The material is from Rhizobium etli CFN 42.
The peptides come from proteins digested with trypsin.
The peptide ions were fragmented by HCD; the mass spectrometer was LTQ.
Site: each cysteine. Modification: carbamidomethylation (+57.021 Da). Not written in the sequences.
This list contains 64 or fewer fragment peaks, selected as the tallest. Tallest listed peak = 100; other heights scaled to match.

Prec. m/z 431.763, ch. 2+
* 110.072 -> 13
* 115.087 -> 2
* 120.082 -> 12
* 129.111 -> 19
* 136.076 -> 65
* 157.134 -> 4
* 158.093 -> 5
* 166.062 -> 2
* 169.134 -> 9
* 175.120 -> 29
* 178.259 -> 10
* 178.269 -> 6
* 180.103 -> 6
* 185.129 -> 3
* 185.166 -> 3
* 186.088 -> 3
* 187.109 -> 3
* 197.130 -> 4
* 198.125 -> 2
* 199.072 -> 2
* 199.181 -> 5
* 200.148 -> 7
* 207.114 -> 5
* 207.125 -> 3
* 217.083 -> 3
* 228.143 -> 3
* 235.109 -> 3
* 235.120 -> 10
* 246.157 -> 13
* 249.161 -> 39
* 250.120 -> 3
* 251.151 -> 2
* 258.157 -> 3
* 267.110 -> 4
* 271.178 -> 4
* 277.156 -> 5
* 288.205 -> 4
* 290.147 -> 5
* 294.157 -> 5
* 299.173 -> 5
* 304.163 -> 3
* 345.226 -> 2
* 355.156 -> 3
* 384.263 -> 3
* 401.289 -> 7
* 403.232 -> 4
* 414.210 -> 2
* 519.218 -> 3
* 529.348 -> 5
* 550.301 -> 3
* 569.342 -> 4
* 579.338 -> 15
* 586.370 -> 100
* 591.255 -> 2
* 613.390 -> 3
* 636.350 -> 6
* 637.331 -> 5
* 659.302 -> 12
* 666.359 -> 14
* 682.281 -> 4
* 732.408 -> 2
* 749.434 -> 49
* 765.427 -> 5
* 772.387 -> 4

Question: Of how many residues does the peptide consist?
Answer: It has 7 residues.

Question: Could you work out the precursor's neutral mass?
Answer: The neutral mass is 861.511 Da, from (m/z − 1.00728) × 2.

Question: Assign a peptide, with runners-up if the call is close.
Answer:
#1 LYGQLIR (99%)

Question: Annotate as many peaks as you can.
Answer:
586.370 → y5
136.076 → Y immonium
749.434 → y6
249.161 → a2
175.120 → y1
401.289 → y3
529.348 → y4
299.173 → int. GQL
158.093 → y1-17
277.156 → b2
288.205 → y2
569.342 → y5-17
271.178 → y2-17
384.263 → y3-17
186.088 → int. GQ
732.408 → y6-17

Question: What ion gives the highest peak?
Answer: The peak at m/z 586.370 is y5: the last 5 residues (GQLIR), charge 1+.